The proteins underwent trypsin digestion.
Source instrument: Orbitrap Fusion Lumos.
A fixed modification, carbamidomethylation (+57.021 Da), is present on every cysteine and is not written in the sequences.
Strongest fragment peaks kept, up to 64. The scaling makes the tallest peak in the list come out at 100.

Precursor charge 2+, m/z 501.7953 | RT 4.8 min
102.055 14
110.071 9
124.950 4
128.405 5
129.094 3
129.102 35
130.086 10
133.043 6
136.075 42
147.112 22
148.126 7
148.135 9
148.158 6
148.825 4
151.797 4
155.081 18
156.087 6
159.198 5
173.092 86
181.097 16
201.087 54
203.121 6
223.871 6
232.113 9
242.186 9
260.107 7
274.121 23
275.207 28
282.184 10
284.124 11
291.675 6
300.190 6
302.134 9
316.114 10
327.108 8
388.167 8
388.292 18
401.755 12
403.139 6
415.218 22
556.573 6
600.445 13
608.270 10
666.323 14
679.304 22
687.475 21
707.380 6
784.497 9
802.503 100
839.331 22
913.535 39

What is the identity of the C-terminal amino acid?
The residue is lysine (K).

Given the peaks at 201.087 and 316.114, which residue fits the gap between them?
The step is 115.027; aspartate (D) has residue mass 115.027 and matches it.

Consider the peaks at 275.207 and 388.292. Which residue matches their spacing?
The observed gap, 113.085, agrees with the residue mass of leucine or isoleucine (L/I), 113.084.

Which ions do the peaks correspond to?
102.055: immonium E
129.102: y1-H2O
130.086: y1-NH3
147.112: y1
173.092: a2
201.087: b2
242.186: internal LK
275.207: y2
284.124: internal DSV-H2O
300.190: internal SVL
302.134: internal DSV
316.114: b3
388.292: y3
401.755: y7 2+
415.218: internal DSVL
600.445: y5
687.475: y6
784.497: y7-H2O
802.503: y7
913.535: y8-H2O

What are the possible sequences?
AEDSVLLKK
Reliability: secure